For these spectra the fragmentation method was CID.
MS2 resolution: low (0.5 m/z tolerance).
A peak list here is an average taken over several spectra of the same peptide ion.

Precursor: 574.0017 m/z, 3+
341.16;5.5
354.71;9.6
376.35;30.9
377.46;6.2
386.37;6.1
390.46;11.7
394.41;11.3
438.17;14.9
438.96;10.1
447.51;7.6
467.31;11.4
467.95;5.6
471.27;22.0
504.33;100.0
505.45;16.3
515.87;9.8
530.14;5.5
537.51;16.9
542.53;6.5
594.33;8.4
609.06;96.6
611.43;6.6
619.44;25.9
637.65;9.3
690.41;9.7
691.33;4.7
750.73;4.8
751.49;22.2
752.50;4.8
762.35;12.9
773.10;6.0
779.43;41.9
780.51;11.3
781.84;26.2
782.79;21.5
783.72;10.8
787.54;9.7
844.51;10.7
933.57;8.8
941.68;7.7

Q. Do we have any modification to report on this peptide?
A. Yes. Modification entry: a TMT 6/10/11-plex tag on the N-terminus and a TMT 6/10/11-plex tag on K14.

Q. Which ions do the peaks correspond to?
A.
376.35,y1+
504.33,y3+
619.44,y4+
690.41,y5+
787.54,y6+
394.41,y6++
844.51,y7+
941.68,y8+
471.27,y8++
386.37,b1+
611.43,b4+
354.71,b5++
779.43,b6+
390.46,b6++
933.57,b8+
467.31,b8++
515.87,b9++
609.06,b11++
637.65,b12++
594.33,b4-NH3+
542.53,b10-H2O++
751.49,a6+
377.46,y1+ isotope
505.45,y3+ isotope
691.33,y5+ isotope
780.51,b6+ isotope

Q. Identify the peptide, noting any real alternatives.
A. (tmt)-RGPAPAPGPADGAK(tmt), 99%

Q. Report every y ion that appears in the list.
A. y1, y3, y4, y5, y6, y7 and y8.

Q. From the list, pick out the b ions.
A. b1, b4, b5, b6, b8, b9, b11 and b12.

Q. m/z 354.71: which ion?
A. m/z 354.71: b5++, the first 5 residues (RGPAP), charge 2+.